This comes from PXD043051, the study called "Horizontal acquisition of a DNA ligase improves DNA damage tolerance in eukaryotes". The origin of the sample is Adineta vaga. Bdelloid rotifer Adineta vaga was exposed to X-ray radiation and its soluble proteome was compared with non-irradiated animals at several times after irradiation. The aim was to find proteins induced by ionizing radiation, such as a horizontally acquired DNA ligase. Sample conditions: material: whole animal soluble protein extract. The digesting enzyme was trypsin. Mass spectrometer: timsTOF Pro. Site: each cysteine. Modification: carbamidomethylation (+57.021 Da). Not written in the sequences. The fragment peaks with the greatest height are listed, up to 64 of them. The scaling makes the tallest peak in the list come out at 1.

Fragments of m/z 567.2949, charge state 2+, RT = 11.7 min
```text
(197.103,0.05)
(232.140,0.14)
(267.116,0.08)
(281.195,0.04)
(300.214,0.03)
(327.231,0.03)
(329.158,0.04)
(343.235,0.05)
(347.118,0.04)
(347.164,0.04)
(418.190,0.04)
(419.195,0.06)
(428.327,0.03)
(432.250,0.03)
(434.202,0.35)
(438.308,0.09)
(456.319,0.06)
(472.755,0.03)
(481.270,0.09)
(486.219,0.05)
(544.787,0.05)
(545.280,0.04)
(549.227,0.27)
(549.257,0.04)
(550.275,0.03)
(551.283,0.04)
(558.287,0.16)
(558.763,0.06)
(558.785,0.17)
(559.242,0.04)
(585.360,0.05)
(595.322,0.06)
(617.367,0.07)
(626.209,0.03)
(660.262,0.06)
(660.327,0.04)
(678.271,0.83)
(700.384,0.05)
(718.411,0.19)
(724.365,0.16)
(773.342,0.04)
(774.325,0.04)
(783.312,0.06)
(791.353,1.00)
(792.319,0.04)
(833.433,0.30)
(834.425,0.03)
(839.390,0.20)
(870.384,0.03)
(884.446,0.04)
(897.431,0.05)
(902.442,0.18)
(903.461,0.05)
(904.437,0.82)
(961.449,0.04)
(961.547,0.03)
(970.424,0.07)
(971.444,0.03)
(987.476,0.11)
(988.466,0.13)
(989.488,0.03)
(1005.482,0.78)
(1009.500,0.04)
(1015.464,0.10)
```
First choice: KTILEDSDGR, probability 0.99
PTMs: none
Monoisotopic mass: 1132.5724 Da
Matched intensity: 68%
Bonds covered: 8 of 9
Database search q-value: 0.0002
Measured neutral mass: 1132.575 Da
Residues the ladder does not order: G9-R10
What each peak is:
- 232.14: y2+
- 347.16: y3+
- 434.20: y4+
- 549.23: y5+
- 678.27: y6+
- 791.35: y7+
- 904.44: y8+
- 1005.48: y9+
- 343.24: b3+
- 456.32: b4+
- 585.36: b5+
- 700.38: b6+
- 902.44: b8+
- 329.16: y3-H2O+
- 660.26: y6-H2O+
- 773.34: y7-H2O+
- 774.33: y7-NH3+
- 987.48: y9-H2O+
- 988.47: y9-NH3+
- 438.31: b4-H2O+
- 884.45: b8-H2O+
- 558.29: p-H2O++
- 558.79: p-NH3++